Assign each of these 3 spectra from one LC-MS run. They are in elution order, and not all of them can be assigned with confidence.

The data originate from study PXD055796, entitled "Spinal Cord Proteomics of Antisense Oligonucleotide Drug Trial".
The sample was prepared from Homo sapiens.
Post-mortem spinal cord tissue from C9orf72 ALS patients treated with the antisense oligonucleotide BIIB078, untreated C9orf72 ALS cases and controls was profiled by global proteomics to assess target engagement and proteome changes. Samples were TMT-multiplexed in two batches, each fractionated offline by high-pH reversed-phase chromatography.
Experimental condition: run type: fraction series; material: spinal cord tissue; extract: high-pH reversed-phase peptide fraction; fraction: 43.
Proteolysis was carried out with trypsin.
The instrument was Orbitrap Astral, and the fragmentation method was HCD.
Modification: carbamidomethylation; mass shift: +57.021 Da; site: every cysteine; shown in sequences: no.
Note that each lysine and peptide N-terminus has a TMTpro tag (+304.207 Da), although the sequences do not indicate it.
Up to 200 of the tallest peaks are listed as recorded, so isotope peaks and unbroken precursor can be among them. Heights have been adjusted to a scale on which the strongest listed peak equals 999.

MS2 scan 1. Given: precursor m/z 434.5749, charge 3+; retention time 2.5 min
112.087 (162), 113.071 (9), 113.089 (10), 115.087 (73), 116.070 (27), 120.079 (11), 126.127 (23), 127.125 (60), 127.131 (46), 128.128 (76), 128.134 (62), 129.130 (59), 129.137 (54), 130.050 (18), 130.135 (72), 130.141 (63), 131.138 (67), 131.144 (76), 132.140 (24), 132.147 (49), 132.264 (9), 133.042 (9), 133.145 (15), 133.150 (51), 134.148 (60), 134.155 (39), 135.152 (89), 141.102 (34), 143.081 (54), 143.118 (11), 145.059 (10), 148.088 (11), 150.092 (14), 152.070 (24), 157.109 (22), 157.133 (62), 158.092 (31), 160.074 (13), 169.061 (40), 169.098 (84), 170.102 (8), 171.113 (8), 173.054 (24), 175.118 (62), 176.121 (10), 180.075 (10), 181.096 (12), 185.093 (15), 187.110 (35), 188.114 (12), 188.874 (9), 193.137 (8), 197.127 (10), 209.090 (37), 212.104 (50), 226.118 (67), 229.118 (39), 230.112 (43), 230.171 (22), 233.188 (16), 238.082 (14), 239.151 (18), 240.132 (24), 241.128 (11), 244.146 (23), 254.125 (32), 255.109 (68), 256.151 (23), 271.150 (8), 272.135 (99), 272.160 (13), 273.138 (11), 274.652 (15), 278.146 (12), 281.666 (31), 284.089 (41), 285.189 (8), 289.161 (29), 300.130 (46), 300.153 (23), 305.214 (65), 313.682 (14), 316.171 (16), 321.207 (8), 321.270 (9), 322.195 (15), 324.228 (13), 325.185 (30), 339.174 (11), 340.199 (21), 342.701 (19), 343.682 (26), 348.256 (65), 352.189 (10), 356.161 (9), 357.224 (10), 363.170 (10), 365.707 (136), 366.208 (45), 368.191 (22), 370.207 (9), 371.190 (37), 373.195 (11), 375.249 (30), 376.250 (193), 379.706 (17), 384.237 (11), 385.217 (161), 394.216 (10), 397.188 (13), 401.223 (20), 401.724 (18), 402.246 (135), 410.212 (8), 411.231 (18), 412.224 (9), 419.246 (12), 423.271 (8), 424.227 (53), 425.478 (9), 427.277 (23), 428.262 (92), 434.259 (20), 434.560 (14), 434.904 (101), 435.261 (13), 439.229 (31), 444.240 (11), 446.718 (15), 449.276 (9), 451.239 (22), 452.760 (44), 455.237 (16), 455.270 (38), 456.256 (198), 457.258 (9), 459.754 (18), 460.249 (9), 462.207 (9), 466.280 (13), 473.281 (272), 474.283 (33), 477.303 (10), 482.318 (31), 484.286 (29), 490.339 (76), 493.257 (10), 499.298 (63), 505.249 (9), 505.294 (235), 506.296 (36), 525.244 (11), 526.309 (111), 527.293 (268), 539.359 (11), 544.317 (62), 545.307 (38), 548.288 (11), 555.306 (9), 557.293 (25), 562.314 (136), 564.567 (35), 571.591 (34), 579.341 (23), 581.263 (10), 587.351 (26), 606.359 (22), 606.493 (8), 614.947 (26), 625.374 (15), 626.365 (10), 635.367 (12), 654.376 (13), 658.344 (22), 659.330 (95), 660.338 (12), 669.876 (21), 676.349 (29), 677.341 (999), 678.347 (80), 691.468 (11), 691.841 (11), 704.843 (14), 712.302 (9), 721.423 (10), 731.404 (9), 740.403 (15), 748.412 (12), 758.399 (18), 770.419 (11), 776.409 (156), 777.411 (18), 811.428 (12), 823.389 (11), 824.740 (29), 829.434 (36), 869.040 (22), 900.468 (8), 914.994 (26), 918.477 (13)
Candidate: no peptide assigned

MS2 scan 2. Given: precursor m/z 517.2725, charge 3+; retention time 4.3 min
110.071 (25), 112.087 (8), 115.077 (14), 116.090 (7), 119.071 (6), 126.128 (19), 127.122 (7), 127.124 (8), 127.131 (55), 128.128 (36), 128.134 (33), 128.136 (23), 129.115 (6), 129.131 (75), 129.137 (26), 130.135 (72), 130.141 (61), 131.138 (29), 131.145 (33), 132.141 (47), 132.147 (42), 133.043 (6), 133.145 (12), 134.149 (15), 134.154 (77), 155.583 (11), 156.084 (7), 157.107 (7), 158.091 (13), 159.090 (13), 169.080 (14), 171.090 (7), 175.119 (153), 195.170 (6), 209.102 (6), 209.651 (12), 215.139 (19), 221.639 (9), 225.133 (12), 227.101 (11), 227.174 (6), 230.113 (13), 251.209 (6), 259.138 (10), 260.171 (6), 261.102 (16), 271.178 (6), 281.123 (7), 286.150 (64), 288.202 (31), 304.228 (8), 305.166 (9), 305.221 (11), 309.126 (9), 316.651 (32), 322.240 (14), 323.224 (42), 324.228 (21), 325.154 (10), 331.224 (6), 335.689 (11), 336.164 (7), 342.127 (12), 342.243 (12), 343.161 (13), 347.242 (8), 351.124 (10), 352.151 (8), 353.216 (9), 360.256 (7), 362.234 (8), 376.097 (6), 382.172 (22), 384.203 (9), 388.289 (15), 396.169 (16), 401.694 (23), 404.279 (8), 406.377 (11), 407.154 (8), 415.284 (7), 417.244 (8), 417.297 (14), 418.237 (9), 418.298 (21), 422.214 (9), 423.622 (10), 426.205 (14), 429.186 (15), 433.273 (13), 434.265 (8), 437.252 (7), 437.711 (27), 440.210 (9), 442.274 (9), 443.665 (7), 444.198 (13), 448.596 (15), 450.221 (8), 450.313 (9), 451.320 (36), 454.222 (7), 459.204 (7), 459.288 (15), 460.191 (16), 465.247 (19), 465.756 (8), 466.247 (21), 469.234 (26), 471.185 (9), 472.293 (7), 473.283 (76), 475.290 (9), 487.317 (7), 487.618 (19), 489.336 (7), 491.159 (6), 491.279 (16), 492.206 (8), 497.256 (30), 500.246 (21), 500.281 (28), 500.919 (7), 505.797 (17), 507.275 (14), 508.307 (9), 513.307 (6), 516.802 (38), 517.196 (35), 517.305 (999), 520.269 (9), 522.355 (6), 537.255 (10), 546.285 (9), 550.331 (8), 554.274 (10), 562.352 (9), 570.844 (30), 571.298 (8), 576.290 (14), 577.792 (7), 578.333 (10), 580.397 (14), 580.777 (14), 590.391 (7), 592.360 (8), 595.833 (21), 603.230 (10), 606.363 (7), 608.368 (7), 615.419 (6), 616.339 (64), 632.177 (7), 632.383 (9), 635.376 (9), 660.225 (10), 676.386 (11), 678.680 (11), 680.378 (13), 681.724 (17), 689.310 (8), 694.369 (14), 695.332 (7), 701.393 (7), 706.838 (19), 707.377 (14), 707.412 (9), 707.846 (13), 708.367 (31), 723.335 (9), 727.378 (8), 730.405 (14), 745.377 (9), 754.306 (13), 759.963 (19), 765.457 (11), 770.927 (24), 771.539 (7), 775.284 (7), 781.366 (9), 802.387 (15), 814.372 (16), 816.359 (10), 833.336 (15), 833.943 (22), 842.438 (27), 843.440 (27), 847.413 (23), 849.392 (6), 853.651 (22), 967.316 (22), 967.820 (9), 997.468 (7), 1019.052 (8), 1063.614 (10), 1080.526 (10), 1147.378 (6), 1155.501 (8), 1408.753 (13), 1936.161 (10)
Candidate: CLEPEGAAELR selected as M+1
Confidence: 99%
Fragment matches: 175.119 -> y1; 134.154 -> tag reporter; 129.131 -> tag reporter; 130.135 -> tag reporter; 616.339 -> y6; 130.141 -> tag reporter; 127.131 -> tag reporter; 132.141 -> tag reporter; 132.147 -> tag reporter; 128.128 -> tag reporter; 128.134 -> tag reporter; 131.145 -> tag reporter; 288.202 -> y2; 131.138 -> tag reporter; 843.440 -> y8 iso1; 842.438 -> y8; 129.137 -> tag reporter; 128.136 -> tag reporter; 126.128 -> tag reporter; 465.247 -> b1; 134.149 -> tag reporter; 707.377 -> b3; 158.091 -> y1-17; 133.145 -> tag reporter; 578.333 -> b2; 745.377 -> y7; 727.378 -> y7-18; 417.244 -> y3; 112.087 -> immonium R-17; 550.331 -> a2; 127.124 -> tag reporter; 127.122 -> tag reporter; 157.107 -> y1-18; 437.252 -> a1; 133.043 -> immonium C(cam); 129.115 -> immonium R; 271.178 -> y2-17

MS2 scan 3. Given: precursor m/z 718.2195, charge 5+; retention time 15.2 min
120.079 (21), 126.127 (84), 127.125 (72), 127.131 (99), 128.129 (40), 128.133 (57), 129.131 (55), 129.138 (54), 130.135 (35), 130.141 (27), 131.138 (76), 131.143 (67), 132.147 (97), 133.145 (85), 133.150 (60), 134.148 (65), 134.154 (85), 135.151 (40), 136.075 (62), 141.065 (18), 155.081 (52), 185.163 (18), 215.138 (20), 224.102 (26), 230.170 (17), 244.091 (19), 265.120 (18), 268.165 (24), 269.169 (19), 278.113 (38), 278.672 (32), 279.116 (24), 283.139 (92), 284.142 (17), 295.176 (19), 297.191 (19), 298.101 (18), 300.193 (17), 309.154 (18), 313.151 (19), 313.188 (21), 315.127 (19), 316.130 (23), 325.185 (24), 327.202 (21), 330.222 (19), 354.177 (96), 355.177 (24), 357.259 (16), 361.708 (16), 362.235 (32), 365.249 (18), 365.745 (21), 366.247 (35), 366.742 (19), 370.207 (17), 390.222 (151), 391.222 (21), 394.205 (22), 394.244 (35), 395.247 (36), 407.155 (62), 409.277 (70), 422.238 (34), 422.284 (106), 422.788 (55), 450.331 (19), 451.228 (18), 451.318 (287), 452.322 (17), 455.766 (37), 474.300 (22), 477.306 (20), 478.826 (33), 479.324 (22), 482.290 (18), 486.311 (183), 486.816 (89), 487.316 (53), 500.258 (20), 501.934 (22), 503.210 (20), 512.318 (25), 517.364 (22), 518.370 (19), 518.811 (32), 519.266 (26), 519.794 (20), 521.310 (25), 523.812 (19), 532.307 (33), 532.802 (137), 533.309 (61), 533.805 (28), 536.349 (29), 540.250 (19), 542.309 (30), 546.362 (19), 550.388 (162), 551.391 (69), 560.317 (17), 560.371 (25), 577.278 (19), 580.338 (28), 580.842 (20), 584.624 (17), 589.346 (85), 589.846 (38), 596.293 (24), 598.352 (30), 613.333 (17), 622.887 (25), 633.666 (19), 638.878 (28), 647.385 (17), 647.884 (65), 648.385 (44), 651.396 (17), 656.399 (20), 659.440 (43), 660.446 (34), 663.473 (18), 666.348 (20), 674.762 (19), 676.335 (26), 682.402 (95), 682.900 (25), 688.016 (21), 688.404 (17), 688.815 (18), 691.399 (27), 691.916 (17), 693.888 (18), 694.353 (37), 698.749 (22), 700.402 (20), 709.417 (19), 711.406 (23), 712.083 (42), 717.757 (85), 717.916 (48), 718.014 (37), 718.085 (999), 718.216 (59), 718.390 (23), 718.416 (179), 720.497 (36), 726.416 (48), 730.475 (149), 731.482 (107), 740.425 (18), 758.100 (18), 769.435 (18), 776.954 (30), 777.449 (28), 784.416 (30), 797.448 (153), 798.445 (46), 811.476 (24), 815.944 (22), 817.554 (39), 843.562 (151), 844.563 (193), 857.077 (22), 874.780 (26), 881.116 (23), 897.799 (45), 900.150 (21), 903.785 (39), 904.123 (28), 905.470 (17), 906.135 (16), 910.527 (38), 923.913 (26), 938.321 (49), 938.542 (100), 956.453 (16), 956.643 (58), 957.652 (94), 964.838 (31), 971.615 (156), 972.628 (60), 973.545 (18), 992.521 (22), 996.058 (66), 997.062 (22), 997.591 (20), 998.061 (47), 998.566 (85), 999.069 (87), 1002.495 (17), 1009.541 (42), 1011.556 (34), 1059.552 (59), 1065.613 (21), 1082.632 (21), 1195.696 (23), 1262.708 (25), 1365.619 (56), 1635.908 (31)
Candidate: GPPPSGIATLVSGIAGGAIPGQAPGSVPGPGLVK selected as M+2
Confidence: 90%
Fragment matches: 451.318 -> y1; 486.311 -> y7^2+; 550.388 -> y2; 971.615 -> y7; 797.448 -> b6; 127.131 -> tag reporter; 132.147 -> tag reporter; 354.177 -> int. PGQA; 283.139 -> int. PGQ; 486.816 -> y7^2+ iso1; 133.145 -> tag reporter; 134.154 -> tag reporter; 126.127 -> tag reporter; 131.138 -> tag reporter; 127.125 -> tag reporter; 409.277 -> y5^2+; 551.391 -> y2 iso1; 131.143 -> tag reporter; 134.148 -> tag reporter; 647.884 -> y11-17^2+; 133.150 -> tag reporter; 128.133 -> tag reporter; 129.131 -> tag reporter; 129.138 -> tag reporter; 487.316 -> y7^2+ iso2; 798.445 -> b6 iso1; 648.385 -> y11-17^2+ iso1; 135.151 -> tag reporter; 128.129 -> tag reporter; 817.554 -> y5; 910.527 -> b7; 720.497 -> y4; 130.135 -> tag reporter; 422.238 -> int. PGPGL; 362.235 -> b1; 130.141 -> tag reporter; 521.310 -> int. PGPGLV; 325.185 -> int. GPGL; 355.177 -> int. PGQA iso1; 268.165 -> int. IPG; 1195.696 -> b10; 1065.613 -> y21-17^2+; 1082.632 -> b9; 656.399 -> y11^2+; 313.151 -> int. APGS; 740.425 -> b5; 663.473 -> y3; 973.545 -> y19-17^2+; 309.154 -> int. PGPG; 451.228 -> int. PGQAP; 284.142 -> int. PGQ iso1; 647.385 -> y11-18^2+; 691.916 -> y12^2+; 300.193 -> int. LVS; 452.322 -> y1 iso1